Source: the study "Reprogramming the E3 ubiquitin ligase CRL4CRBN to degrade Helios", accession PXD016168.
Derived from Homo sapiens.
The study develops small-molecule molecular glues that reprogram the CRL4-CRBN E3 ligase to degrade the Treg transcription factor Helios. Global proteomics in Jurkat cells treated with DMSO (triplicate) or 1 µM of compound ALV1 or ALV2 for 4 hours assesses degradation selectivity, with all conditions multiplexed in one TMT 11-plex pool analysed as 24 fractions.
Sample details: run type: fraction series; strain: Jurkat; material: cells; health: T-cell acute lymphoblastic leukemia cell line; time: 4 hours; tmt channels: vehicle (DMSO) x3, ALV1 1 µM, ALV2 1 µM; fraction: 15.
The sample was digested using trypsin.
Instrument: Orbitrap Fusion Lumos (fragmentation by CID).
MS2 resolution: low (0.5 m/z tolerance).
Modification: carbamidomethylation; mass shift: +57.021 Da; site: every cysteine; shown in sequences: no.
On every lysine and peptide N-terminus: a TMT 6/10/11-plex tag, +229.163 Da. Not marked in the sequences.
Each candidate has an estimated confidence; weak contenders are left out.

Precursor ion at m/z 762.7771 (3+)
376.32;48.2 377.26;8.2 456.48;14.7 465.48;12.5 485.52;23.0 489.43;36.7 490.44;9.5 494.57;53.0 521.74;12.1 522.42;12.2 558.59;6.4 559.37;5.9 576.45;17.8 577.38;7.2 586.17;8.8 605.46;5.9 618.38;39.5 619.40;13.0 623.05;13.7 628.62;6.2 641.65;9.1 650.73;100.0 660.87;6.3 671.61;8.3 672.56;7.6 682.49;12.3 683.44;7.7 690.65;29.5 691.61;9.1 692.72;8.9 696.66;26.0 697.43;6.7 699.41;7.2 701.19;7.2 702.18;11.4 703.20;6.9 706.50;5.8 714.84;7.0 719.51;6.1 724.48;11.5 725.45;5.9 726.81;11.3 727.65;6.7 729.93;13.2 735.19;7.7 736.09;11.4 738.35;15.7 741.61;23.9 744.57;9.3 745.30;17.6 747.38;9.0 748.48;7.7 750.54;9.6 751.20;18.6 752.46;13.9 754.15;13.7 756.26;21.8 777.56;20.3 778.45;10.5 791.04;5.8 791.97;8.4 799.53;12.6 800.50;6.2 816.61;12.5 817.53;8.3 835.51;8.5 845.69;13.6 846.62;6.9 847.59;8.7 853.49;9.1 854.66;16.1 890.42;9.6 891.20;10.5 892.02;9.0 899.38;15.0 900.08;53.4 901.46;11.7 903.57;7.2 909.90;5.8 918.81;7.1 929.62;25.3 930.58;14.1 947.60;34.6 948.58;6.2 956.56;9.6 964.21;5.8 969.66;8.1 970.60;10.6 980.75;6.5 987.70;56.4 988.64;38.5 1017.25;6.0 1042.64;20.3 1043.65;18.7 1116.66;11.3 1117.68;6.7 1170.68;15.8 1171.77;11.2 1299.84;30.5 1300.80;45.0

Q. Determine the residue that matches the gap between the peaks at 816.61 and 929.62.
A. The two peaks differ by 113.01; this matches leucine or isoleucine (L/I), residue mass 113.08.

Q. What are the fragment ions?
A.
376.32	y1 +K
489.43	y2 +L
576.45	y3 +S
777.56	y5 +SN
987.70	y7 +PL
494.57	y7^2+
1116.66	y8 +E
623.05	y9^2+ +Q
736.09	y11^2+ +LL
618.38	b3 +M(ox)QI
816.61	b5 +PT
929.62	b6 +L
1042.64	b7 +L
1170.68	b8 +Q
586.17	b8^2+
1299.84	b9 +E
650.73	b9^2+
969.66	y7-H2O
970.60	y7-NH3
490.44	y2 M+1
577.38	y3 M+1
619.40	b3 M+1
778.45	y5 M+1
817.53	b5 M+1
930.58	b6 M+1
988.64	y7 M+1
1117.68	y8 M+1
1171.77	b8 M+1

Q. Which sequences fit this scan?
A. M(ox)QIPTLLQEPLSNSLK
Match probability: 99%
Could also be: none close

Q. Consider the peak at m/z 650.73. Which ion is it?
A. Identity of m/z 650.73: b9^2+ - the first 9 residues (MQIPTLLQE), charge 2+.

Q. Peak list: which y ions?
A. y1, y2, y3, y5, y7, y8, y9 and y11.